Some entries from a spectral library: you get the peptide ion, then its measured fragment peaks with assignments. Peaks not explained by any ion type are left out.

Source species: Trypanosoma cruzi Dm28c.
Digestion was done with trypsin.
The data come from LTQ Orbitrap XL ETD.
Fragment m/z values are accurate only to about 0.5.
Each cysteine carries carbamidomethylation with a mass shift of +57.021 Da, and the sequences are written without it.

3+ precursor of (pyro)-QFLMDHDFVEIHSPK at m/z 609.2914
[331.22,24%] = y3
[372.25,39%] = b3
[468.40,57%] = y4
[523.54,56%] = y13(3+)
[536.47,53%] = y9(2+)
[563.36,53%] = y5-H2O
[564.30,70%] = y5-NH3
[565.31,26%] = y5-NH3 isotope
[581.41,94%] = y5
[662.43,91%] = y11(2+)
[710.37,100%] = y6
[711.50,34%] = y6 isotope
[748.46,40%] = b12(2+)
[809.48,37%] = y7
[1017.41,57%] = b8
[1018.46,34%] = b8 isotope
Confidence in the match: 0.99